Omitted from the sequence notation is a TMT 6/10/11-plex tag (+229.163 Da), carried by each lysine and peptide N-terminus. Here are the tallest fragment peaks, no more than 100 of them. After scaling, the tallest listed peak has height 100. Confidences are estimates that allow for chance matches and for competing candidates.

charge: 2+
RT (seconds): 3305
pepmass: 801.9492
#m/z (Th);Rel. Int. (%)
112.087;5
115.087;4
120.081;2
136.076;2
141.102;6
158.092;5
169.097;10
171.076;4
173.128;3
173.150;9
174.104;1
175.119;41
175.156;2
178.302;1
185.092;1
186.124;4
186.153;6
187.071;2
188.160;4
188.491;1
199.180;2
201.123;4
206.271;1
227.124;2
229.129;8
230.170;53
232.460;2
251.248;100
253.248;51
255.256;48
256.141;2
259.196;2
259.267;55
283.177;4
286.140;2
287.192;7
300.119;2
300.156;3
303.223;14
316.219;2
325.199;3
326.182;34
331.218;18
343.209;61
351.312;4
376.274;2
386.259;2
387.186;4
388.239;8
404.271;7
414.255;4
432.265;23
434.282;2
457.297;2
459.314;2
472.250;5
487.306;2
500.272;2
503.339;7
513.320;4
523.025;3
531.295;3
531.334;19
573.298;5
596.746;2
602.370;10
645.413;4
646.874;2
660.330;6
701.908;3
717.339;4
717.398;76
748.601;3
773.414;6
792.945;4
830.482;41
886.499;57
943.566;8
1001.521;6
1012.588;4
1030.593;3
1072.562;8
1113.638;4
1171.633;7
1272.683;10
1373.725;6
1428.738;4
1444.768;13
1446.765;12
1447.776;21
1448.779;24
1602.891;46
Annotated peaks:
m/z 112.087: immonium R-NH3
m/z 141.102: internal-PA-CO
m/z 158.092: y1-NH3
m/z 169.097: internal-PA
m/z 173.128: internal-TV-CO
m/z 175.119: y1
m/z 187.071: internal-AD
m/z 201.123: internal-TV
m/z 229.129: y2-NH3
m/z 230.170: intact tag
m/z 286.140: internal-VAD
m/z 300.156: internal-ADL
m/z 303.223: a1
m/z 325.199: y3-H2O
m/z 326.182: y3-NH3
m/z 331.218: b1
m/z 343.209: y3
m/z 387.186: internal-TVAD
m/z 404.271: a2
m/z 414.255: b2-H2O
m/z 432.265: b2
m/z 472.250: y4
m/z 503.339: a3
m/z 513.320: b3-H2O
m/z 531.334: b3
m/z 573.298: y5
m/z 602.370: b4
m/z 660.330: y6
m/z 717.398: b5
m/z 773.414: y7
m/z 792.945: precursor-H2O²⁺
m/z 830.482: b6
m/z 886.499: y8
m/z 943.566: b7
m/z 1001.521: y9
m/z 1012.588: b8-H2O
m/z 1030.593: b8
m/z 1072.562: y10
m/z 1113.638: b9-H2O
m/z 1171.633: y11
m/z 1272.683: y12
m/z 1602.891: precursor
Match: TTVADLISTEPAR 0.99
Calculated mass: 1601.8827 Da
Protein: Dehydrin (KIW84_050148, A0A9D4WGN3)
Protein's organism: Pisum sativum

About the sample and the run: The sample under study is from Lathyrus oleraceus subsp. oleraceus. The proteins were cleaved with trypsin. Note that the instrument was Q Exactive.